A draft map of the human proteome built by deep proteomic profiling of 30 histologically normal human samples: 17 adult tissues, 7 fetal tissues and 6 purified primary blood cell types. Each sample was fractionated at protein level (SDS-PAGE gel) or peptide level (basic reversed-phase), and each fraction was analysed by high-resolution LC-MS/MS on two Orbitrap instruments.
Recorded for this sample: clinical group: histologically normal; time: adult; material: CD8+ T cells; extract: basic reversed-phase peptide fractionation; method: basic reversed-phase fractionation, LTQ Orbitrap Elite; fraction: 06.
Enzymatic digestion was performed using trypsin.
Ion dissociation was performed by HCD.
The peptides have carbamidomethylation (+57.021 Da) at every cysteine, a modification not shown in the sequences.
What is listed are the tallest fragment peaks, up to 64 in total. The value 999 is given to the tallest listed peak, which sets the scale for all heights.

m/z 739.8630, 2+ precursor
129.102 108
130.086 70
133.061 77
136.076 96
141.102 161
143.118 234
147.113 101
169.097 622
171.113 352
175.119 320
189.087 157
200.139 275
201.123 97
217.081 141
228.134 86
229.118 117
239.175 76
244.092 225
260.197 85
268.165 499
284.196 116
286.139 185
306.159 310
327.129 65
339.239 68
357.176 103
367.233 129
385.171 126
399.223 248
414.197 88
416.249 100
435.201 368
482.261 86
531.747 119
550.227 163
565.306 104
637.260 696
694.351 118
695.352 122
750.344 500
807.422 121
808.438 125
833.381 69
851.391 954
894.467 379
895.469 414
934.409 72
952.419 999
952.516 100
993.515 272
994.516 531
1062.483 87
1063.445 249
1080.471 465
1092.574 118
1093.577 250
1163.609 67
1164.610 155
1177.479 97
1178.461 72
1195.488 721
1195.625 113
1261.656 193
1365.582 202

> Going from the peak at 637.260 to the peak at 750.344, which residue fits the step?
The spacing of 113.084 matches leucine or isoleucine (L/I), whose residue mass is 113.084.

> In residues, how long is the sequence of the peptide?
13 amino acid residues.

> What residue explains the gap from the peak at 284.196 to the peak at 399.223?
Taking the difference yields 115.027, in agreement with aspartate (D), residue mass 115.027.

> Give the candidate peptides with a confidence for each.
LGLDQTTLSDEMR [very strong, 99%]

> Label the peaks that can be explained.
- 143.118: a2
- 171.113: b2
- 175.119: y1
- 284.196: b3
- 286.139: int(GLD)
- 306.159: y2
- 357.176: int(LDQ)
- 399.223: b4
- 414.197: int(GLDQ)
- 435.201: y3
- 531.747: y9-H2O(2+)
- 550.227: y4
- 637.260: y5
- 750.344: y6
- 833.381: y7-H2O
- 851.391: y7
- 1062.483: y9-H2O

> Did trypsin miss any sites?
Missed sites: 0.

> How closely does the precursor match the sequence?
The deviation from the calculated m/z of 739.8614 is +2.2 ppm.

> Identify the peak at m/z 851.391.
Peak at m/z 851.391, assigned y7: the last 7 residues (TLSDEMR), charge 1+.

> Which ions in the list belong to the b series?
b2, b3 and b4.